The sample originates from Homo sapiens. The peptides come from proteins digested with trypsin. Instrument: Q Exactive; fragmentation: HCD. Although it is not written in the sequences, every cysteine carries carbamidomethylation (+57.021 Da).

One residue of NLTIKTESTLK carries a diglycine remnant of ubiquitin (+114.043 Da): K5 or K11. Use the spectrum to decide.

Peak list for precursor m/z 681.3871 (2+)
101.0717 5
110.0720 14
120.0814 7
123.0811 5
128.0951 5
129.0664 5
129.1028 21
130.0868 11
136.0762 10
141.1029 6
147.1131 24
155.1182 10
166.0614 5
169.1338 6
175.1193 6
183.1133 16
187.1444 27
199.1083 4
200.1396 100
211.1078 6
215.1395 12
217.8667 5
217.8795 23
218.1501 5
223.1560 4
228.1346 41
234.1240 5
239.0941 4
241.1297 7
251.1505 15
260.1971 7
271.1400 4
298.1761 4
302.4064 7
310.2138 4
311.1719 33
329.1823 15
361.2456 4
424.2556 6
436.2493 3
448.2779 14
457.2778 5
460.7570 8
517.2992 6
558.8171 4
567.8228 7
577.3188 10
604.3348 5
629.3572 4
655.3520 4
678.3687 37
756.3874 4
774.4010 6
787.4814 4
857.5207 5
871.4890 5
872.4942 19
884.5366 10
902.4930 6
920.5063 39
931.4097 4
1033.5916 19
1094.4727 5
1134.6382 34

The peptide is NLTIK[GG]TESTLK, with the modification on K5. The ion evidence from y1 at 147.1131, y4 at 448.2779 and y6 at 678.3687 matches a modified K5 and not a modification on K11.

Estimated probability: 0.99
Explained peaks: y1-18 129.1028, y1-17 130.0868, y1 147.1131, int. LT-28 187.1444, a2 200.1396, b2-17 211.1078, int. LT 215.1395, b2 228.1346, y2 260.1971, b3-18 311.1719, b3 329.1823, y3 361.2456, b4-18 424.2556, y4 448.2779, int. TIK[GG] 457.2778, y7^2 460.7570, y8^2 517.2992, y9-18^2 558.8171, y9^2 567.8228, y5 577.3188, y6 678.3687, y7-18 902.4930, y7 920.5063, y8 1033.5916, y9 1134.6382